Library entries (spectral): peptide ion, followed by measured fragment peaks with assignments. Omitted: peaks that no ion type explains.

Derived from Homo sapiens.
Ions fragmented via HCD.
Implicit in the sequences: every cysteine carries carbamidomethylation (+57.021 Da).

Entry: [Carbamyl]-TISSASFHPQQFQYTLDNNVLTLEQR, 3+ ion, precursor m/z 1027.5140
101.07	15	imm Q
110.07	14	imm H
120.08	62	imm F
136.08	55	imm Y
175.12	64	y1
187.14	15	internal TL-CO
201.12	12	internal IS
215.14	10	internal TL
240.10	69	internal EQ-H2O
240.13	56	b2-H2O
258.11	16	internal EQ
258.14	11	b2
303.18	55	y2
345.18	9	b3
353.18	9	internal LEQ-H2O
371.19	35	internal LEQ
414.20	12	b4-H2O
432.22	35	y3
545.30	12	y4
614.29	10	b11 2+
646.35	71	y5
759.44	100	y6
858.51	14	y7
874.39	12	b8
972.53	10	y8
1086.59	47	y9
1164.06	16	y19-NH3 2+
1201.62	60	y10
1227.57	13	b11
1314.69	39	y11
1374.63	26	b12
1415.73	26	y12
1502.71	24	b13
1578.78	28	y13
Confidence: good

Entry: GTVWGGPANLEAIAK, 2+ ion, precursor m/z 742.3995
129.10	45	y1-H2O
147.11	12	y1
159.09	94	imm W
201.12	10	y2-NH3
218.15	20	y2
240.13	45	b3-H2O
283.14	11	internal PAN
301.13	11	internal WGG
402.27	17	y4
444.23	14	b4
531.32	15	y5
596.31	10	internal PANLEA
605.32	14	y12-NH3 2+
613.83	9	y12 2+
644.40	11	y6
758.44	11	y7
926.53	41	y9
983.56	38	y10
1040.58	100	y11
1226.66	29	y12
Confidence: firm